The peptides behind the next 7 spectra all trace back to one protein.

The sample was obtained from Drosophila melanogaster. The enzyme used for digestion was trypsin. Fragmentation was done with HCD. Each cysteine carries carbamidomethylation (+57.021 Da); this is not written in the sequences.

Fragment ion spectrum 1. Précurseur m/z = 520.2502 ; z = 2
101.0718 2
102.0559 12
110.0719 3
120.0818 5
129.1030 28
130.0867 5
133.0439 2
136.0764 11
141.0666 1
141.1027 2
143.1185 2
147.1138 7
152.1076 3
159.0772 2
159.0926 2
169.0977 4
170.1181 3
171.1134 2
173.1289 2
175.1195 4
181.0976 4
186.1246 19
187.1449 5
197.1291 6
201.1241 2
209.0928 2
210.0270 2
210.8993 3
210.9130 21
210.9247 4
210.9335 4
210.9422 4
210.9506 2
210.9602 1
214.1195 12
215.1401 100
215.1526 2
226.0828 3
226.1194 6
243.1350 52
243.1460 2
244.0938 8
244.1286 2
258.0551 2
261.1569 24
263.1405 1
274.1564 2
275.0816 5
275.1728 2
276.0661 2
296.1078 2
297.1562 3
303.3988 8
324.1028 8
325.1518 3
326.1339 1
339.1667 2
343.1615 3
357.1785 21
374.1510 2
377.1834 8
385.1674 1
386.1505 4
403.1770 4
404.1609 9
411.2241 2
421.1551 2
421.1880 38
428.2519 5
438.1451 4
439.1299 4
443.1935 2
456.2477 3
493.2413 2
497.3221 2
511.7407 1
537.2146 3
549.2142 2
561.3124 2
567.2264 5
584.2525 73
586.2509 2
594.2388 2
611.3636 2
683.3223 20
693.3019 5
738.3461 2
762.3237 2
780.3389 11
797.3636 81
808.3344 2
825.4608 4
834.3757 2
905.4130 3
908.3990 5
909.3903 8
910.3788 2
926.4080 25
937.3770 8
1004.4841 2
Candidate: LENVYCNK 99%
Fragment ions: immonium E = 102.0559, y1-H2O = 129.1030, y1-NH3 = 130.0867, immonium C(cam) = 133.0439, immonium Y = 136.0764, y1 = 147.1138, int. NV-CO = 186.1246, int. NV = 214.1195, a2 = 215.1401, int. EN-H2O = 226.0828, b2 = 243.1350, y2-H2O = 243.1460, int. EN = 244.0938, y2-NH3 = 244.1286, y2 = 261.1569, int. VY = 263.1405, int. CN = 275.0816, int. YC-CO = 296.1078, int. YC = 324.1028, int. ENV-H2O = 325.1518, b3-H2O = 339.1667, int. ENV = 343.1615, b3 = 357.1785, int. NVY = 377.1834, y3-H2O = 403.1770, y3-NH3 = 404.1609, y3 = 421.1880, a4 = 428.2519, int. YCN = 438.1451, b4 = 456.2477, p-NH3 2+ = 511.7407, int. NVYC = 537.2146, y4-NH3 = 567.2264, y4 = 584.2525, y5 = 683.3223, b6-NH3 = 762.3237, y6-NH3 = 780.3389, y6 = 797.3636, y7-H2O = 908.3990, y7 = 926.4080

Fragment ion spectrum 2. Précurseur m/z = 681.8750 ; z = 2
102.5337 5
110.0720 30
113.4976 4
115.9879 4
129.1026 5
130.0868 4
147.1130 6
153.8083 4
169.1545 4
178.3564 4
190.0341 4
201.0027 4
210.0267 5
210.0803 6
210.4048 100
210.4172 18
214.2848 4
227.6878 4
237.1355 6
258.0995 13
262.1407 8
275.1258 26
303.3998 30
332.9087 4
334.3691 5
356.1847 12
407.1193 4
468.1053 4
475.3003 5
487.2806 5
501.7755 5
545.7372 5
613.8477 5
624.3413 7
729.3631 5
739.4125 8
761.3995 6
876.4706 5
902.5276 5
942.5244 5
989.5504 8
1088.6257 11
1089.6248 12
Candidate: HHVLHHQLVDK 99%
Fragment ions: immonium H = 110.0720, y1-H2O = 129.1026, y1-NH3 = 130.0868, y1 = 147.1130, y2 = 262.1407, b2 = 275.1258, b3-H2O = 356.1847, b4 = 487.2806, b8 2+ = 501.7755, b5 = 624.3413, y6 = 739.4125, b6 = 761.3995, y7 = 876.4706, y8 = 989.5504, y9 = 1088.6257, y9 M+1 = 1089.6248

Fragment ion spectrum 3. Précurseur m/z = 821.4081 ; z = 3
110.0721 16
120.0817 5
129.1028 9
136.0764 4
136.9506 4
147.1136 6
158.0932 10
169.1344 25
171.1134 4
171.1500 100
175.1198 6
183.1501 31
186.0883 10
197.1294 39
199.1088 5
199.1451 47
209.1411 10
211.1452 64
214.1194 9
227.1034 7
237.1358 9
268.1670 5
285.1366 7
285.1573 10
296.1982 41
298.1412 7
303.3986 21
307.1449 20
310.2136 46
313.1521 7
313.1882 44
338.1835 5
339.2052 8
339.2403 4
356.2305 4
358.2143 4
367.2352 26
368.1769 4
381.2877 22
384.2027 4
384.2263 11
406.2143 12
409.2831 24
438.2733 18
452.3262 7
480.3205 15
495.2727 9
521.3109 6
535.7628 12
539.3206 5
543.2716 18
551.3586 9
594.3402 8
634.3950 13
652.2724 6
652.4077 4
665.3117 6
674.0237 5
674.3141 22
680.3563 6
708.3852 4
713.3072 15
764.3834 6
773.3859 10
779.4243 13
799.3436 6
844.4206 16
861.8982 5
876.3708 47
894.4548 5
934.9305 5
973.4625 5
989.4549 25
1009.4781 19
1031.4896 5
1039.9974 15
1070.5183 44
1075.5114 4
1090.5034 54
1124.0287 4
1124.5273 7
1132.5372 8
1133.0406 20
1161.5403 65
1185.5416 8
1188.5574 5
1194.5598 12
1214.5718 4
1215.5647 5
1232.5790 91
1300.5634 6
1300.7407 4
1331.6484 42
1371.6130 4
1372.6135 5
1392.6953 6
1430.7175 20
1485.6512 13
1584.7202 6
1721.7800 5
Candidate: VVNAPIFHVNADDPEAVMHVCK 99%
Fragment ions: immonium H = 110.0721, immonium F = 120.0817, y1-H2O = 129.1028, y1 = 147.1136, a2 = 171.1500, b2 = 199.1451, int. VNA = 285.1573, int. PEA = 298.1412, y2 = 307.1449, b3 = 313.1882, a4 = 356.2305, int. PIF = 358.2143, int. VMH = 368.1769, int. FHV = 384.2027, b4 = 384.2263, y3 = 406.2143, int. PIFH = 495.2727, y9 2+ = 535.7628, y4 = 543.2716, int. PIFHV = 594.3402, int. PEAVMH = 665.3117, y5 = 674.3141, int. PIFHVN = 708.3852, y6 = 773.3859, y7 = 844.4206, y16 2+ = 934.9305, y8 = 973.4625, y18-NH3 2+ = 1031.4896, y18 2+ = 1039.9974, y9 = 1070.5183, y19 2+ = 1075.5114, y20-NH3 2+ = 1124.0287, y20-NH3 2+ M+1 = 1124.5273, y20 2+ = 1132.5372, y20 2+ M+1 = 1133.0406, y10 = 1185.5416, y11 = 1300.5634, y12 = 1371.6130, y12 M+1 = 1372.6135, b13 = 1392.6953, y13 = 1485.6512, y14 = 1584.7202, y15 = 1721.7800
Likely also present: LPVVAATIYCNTYR, charge 2, m/z 820.93; its peaks: y1 = 175.1198, b2 = 211.1452, b3 = 310.2136, y2 = 338.1835, b4 = 409.2831, b5 = 480.3205, b6 = 551.3586, b7 = 652.4077, y5 = 713.3072, y6 = 876.3708, y7 = 989.4549, y8 = 1090.5034, y9 = 1161.5403, y10 = 1232.5790, y11 = 1331.6484, y12 = 1430.7175

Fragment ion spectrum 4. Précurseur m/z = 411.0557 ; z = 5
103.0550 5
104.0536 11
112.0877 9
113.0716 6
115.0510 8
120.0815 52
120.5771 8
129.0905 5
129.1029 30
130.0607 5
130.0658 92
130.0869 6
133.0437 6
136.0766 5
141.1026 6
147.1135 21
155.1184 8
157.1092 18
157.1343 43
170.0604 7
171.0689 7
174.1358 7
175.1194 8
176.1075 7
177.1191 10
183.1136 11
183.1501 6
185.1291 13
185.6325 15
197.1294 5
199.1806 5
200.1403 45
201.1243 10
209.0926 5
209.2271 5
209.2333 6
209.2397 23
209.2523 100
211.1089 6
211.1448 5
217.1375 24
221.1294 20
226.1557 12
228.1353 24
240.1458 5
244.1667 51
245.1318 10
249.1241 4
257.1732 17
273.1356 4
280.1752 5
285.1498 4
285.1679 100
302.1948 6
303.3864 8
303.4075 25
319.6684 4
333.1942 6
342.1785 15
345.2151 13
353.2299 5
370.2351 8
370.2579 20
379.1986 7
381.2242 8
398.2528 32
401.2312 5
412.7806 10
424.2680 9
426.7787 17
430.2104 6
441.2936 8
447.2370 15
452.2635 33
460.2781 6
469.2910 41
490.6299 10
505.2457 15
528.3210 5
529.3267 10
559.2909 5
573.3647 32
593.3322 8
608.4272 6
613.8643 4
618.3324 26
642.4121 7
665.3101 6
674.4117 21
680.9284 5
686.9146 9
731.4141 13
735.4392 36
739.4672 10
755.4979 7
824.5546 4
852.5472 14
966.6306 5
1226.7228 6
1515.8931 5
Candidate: RQIALPFRKPLILCTPK 99%
Fragment ions: immonium R-NH3 = 112.0877, immonium F = 120.0815, y1-H2O = 129.1029, y1-NH3 = 130.0869, immonium C(cam) = 133.0437, y1 = 147.1135, y2-H2O = 226.1557, y2 = 244.1667, a2 = 257.1732, b2 = 285.1679, y3 = 345.2151, a3 = 370.2579, b3-NH3 = 381.2242, b3 = 398.2528, int. PFR = 401.2312, a4 = 441.2936, b4-NH3 = 452.2635, b4 = 469.2910, y12 3+ = 490.6299, y4 = 505.2457, y13 3+ = 528.3210, int. PFRK = 529.3267, y5 = 618.3324, y11 2+ = 686.9146, y6 = 731.4141, y12 2+ = 735.4392, int. PFRKPL = 739.4672

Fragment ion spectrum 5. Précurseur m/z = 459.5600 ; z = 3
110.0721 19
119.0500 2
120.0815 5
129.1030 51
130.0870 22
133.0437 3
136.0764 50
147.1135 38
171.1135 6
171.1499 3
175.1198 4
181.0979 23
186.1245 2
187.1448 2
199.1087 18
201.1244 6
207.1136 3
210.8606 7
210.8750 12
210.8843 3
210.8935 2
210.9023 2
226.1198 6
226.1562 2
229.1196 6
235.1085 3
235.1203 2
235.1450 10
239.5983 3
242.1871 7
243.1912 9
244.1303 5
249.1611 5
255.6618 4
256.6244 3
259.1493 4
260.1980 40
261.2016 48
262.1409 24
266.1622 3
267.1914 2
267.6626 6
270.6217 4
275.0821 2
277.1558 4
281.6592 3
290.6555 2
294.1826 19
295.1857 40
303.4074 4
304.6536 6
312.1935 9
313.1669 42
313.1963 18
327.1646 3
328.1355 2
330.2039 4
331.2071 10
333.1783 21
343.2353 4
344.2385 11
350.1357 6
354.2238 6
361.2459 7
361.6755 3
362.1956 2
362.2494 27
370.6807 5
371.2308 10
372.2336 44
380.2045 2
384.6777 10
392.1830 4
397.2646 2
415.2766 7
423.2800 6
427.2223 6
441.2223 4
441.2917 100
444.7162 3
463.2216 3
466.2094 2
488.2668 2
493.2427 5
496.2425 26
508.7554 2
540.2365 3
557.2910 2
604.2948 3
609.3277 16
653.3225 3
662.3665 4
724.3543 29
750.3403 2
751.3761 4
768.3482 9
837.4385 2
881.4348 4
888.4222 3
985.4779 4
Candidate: HKNCLDLYADK 99%
Fragment ions: immonium H = 110.0721, y1-H2O = 129.1030, y1-NH3 = 130.0870, immonium C(cam) = 133.0437, immonium Y = 136.0764, y1 = 147.1135, y2-H2O = 244.1303, y2 = 262.1409, b2 = 266.1622, b4 2+ = 270.6217, b5 2+ = 327.1646, y3 = 333.1783, int. YAD = 350.1357, b3-H2O = 362.1956, b3 = 380.2045, b6 2+ = 384.6777, int. DLY = 392.1830, b7 2+ = 441.2223, int. DLYA = 463.2216, y4 = 496.2425, b4 = 540.2365, y5 = 609.3277, b5 = 653.3225, y6 = 724.3543, b6-H2O = 750.3403, b6 = 768.3482, y7 = 837.4385, b7 = 881.4348

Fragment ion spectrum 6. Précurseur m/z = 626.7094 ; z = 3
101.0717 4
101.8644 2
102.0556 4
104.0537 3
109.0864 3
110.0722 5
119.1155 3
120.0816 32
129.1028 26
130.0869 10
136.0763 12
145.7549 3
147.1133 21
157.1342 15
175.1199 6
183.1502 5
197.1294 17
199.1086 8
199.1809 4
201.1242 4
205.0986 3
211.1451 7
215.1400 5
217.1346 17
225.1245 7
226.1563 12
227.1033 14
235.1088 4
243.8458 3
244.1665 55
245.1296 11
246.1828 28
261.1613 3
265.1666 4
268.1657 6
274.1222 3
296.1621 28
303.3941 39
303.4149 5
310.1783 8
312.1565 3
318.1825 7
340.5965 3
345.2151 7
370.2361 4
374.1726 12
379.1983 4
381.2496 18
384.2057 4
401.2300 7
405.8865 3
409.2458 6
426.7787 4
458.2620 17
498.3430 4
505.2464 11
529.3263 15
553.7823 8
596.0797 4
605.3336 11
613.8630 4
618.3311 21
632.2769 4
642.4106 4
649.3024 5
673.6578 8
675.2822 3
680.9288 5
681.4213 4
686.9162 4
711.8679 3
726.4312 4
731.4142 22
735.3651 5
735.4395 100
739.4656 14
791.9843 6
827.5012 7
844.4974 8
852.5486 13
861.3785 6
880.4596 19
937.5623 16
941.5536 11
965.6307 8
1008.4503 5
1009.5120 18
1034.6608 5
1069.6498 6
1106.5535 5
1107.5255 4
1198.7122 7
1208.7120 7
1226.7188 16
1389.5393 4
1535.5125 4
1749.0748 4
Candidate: [Gln->pyro-Glu]-QIALPFRKPLILCTPK 99%
Fragment ions: immonium Q = 101.0717, immonium F = 120.0816, y1-H2O = 129.1028, y1-NH3 = 130.0869, y1 = 147.1133, int. LP-CO = 183.1502, a2 = 197.1294, int. TP = 199.1086, int. LP = 211.1451, int. PF-CO = 217.1346, b2 = 225.1245, y2-H2O = 226.1563, y2 = 244.1665, int. PF = 245.1296, a3 = 268.1657, int. LC = 274.1222, b3 = 296.1621, y3 = 345.2151, a4 = 381.2496, int. PFR = 401.2300, b4 = 409.2458, y4 = 505.2464, int. PFRK = 529.3263, y5 = 618.3311, y11 2+ = 686.9162, y12-H2O 2+ = 726.4312, y6 = 731.4142, y12 2+ = 735.4395, int. PFRKPL = 739.4656, y13 2+ = 791.9843, y14 2+ = 827.5012, y7 = 844.4974, b8 = 937.5623, y8 = 941.5536, y9 = 1069.6498, y15-H2O = 1749.0748

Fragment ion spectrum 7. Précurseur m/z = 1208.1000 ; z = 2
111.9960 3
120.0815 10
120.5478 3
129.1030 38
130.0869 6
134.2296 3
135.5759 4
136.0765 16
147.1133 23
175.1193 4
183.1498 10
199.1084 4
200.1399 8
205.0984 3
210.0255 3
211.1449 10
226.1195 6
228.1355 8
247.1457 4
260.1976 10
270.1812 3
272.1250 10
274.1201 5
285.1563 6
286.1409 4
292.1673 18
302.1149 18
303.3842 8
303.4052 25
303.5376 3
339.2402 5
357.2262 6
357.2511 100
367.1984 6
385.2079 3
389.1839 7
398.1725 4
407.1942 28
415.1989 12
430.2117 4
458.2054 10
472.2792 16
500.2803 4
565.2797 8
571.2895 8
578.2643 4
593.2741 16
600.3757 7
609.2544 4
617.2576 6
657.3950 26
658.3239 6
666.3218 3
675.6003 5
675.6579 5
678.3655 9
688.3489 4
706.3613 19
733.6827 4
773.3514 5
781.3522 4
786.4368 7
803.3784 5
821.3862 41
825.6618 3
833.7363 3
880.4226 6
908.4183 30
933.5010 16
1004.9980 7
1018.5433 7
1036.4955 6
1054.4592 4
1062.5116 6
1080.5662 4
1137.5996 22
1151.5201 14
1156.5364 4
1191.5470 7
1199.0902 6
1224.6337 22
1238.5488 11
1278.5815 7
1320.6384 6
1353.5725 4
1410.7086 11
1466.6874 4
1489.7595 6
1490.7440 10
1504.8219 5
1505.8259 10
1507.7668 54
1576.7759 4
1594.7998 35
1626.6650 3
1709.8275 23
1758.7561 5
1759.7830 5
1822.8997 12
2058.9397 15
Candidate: YKDWLDSPWSGFFEGKDPLK 90%
Fragment ions: immonium F = 120.0815, y1-H2O = 129.1030, y1-NH3 = 130.0869, immonium Y = 136.0765, y1 = 147.1133, int. PL-CO = 183.1498, int. GF = 205.0984, int. PL = 211.1449, y2 = 260.1976, int. WS = 274.1201, b2 = 292.1673, int. DW = 302.1149, y3-H2O = 339.2402, y3 = 357.2511, b3-H2O = 389.1839, b3 = 407.1942, int. DWL = 415.1989, int. KDW = 430.2117, int. SPWS = 458.2054, y4 = 472.2792, a4 = 565.2797, b4 = 593.2741, y5 = 600.3757, y6 = 657.3950, a5 = 678.3655, b5-H2O = 688.3489, b5 = 706.3613, y7 = 786.4368, b6-H2O = 803.3784, b6 = 821.3862, a7 = 880.4226, b7 = 908.4183, y8 = 933.5010, y17 2+ = 1004.9980, y18 2+ = 1062.5116, y9 = 1080.5662, y10 = 1137.5996, b9 = 1191.5470, p-H2O 2+ = 1199.0902, y11 = 1224.6337, b10 = 1278.5815, y12 = 1410.7086, y13-H2O = 1489.7595, y13-NH3 = 1490.7440, y13 = 1507.7668, y14-H2O = 1576.7759, y14 = 1594.7998, y15 = 1709.8275, y16 = 1822.8997, b17 = 2058.9397

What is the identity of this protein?
2-oxoglutarate dehydrogenase, mitochondrial (Ogdh1, A8JNU6).

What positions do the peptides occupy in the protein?
LENVYCNK (205-212), VVNAPIFHVNADDPEAVMHVCK (461-482), HKNCLDLYADK (527-537), YKDWLDSPWSGFFEGKDPLK (575-594), HHVLHHQLVDK (680-690), RQIALPFRKPLILCTPK (836-852), QIALPFRKPLILCTPK (837-852).

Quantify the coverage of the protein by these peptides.
Of 1105 residues, they cover 89 (8%).